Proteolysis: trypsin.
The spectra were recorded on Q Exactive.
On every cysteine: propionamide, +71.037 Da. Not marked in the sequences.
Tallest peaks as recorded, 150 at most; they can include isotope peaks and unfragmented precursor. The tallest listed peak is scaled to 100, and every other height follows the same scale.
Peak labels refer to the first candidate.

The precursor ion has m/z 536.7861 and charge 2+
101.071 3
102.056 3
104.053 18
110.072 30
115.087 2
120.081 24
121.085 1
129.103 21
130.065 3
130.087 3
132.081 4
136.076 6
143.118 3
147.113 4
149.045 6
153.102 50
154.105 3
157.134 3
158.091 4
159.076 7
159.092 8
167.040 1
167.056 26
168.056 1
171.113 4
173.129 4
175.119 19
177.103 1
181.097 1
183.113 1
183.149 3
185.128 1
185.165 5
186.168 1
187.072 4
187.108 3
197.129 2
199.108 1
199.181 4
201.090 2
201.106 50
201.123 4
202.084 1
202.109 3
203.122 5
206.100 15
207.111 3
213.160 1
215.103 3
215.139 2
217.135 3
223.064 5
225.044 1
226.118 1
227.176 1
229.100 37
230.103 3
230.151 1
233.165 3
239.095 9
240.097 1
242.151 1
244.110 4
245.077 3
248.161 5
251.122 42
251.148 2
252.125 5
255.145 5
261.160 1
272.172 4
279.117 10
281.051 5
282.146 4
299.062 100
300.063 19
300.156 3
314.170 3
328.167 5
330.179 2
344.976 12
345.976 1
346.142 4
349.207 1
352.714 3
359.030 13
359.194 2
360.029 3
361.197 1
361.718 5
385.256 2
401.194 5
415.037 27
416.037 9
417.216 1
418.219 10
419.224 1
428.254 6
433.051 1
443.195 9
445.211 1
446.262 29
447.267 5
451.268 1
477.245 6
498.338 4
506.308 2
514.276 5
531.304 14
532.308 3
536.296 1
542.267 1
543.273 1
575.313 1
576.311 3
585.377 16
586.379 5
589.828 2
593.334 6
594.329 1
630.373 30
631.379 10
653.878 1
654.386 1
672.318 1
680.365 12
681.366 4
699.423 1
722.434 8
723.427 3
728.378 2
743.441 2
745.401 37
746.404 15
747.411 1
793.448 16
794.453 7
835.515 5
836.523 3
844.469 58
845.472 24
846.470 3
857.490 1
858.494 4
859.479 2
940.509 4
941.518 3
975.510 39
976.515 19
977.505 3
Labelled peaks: 175.119 -> y(1) +R | 361.197 -> y(2) +W | 418.219 -> y(3) +G | 531.304 -> y(4) +I | 630.373 -> y(5) +V | 745.401 -> y(6) +D | 844.469 -> y(7) +V | 975.510 -> y(8) +M | 229.100 -> b(2) +PM | 328.167 -> b(3) +V | 443.195 -> b(4) +D | 542.267 -> b(5) +V | 158.091 -> y(1)-NH3 | 401.194 -> y(3)-NH3 | 514.276 -> y(4)-NH3 | 728.378 -> y(6)-NH3 | 201.106 -> a(2) | 314.170 -> internal VDV | 346.142 -> internal MVD | 445.211 -> internal MVDV | 104.053 -> immonium M | 159.092 -> immonium W | 202.109 -> a(2) 13C | 230.103 -> b(2) 13C | 419.224 -> y(3) 13C | 532.308 -> y(4) 13C | 631.379 -> y(5) 13C | 746.404 -> y(6) 13C | 747.411 -> y(6) 13C2 | 845.472 -> y(7) 13C | 846.470 -> y(7) 13C2 | 976.515 -> y(8) 13C
Peptide candidates:
1. PMVDVIGWR - 99%
Modified residues: none | Calculated monoisotopic mass: 1071.5535 Da | Precursor mass error: +3.8 ppm | Intensity explained: 37% | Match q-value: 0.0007 | Observed mass: 1071.558 Da | Order not fixed by the main ion series: none